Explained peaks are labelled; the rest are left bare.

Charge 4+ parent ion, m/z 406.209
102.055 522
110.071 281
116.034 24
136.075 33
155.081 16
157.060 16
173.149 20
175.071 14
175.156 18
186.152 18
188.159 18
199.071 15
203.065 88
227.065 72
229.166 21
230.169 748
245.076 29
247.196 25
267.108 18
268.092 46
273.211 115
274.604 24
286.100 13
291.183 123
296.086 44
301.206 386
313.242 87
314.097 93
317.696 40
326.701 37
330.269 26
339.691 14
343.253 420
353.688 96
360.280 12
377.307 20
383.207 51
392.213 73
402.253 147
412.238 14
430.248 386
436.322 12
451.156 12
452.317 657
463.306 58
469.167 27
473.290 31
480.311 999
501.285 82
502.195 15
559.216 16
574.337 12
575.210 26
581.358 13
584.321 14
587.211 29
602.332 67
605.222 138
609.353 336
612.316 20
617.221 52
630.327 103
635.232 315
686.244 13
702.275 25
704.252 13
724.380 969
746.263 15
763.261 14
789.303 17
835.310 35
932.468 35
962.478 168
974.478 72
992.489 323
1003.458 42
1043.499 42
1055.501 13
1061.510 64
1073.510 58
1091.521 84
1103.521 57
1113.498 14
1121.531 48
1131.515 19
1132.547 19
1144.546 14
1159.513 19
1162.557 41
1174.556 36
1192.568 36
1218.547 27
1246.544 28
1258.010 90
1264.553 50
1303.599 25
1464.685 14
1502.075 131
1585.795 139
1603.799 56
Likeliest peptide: unassigned
Precursor neutral mass: 1620.807 Da

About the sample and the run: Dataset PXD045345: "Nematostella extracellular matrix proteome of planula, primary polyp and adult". The sample originates from Nematostella vectensis. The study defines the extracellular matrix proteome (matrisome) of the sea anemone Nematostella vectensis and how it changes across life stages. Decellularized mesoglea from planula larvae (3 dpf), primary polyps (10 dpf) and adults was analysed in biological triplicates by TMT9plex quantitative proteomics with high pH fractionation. Conditions of this sample: material: decellularized mesoglea (extracellular matrix). Proteolysis was carried out with trypsin. For these measurements the instrument was Q Exactive.